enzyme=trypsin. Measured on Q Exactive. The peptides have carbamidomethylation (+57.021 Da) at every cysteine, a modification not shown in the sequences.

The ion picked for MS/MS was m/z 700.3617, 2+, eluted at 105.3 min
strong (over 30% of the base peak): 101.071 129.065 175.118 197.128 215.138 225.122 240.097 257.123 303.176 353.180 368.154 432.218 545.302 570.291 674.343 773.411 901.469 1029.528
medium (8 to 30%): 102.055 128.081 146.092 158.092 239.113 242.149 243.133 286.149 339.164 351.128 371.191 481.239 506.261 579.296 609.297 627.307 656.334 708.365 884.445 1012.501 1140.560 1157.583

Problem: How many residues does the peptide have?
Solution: Number of residues: 11.

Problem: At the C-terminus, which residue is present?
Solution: The residue is arginine (R).

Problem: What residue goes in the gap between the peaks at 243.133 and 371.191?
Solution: The gap amounts to 128.058; the matching residue is glutamine (Q) at residue mass 128.059.

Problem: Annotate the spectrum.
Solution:
y1+ +R 175.118
y2+ +Q 303.176
y3+ +E 432.218
y4+ +I 545.302
y5+ +E 674.343
y6+ +V 773.411
y7+ +Q 901.469
y8+ +Q 1029.528
y9+ +Q 1157.583
y9++ 579.296
b2+ +EL 243.133
b3+ +Q 371.191
b5+ +QQ 627.307
y1-NH3+ 158.092
y2-NH3+ 286.149
y5-H2O+ 656.334
y7-NH3+ 884.445
y8-NH3+ 1012.501
y8-H2O++ 506.261
y9-NH3+ 1140.560
y9-H2O++ 570.291
b2-H2O+ 225.122
b3-H2O+ 353.180
b4-H2O+ 481.239
b5-H2O+ 609.297
b6-H2O+ 708.365
a1+ 102.055
a2+ 215.138
internal LQ 242.149
internal QQ 257.123
imm. Q 101.071

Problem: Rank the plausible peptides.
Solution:
1. ELQQQVEIEQR	very high

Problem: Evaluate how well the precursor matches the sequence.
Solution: The error is -1.0 ppm, given a calculated m/z of 700.3624.

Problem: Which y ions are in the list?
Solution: y1, y2, y3, y4, y5, y6, y7, y8 and y9.

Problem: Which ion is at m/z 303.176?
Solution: The peak at m/z 303.176 is y2+: the last 2 residues (QR), charge 1+.

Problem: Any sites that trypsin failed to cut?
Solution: No.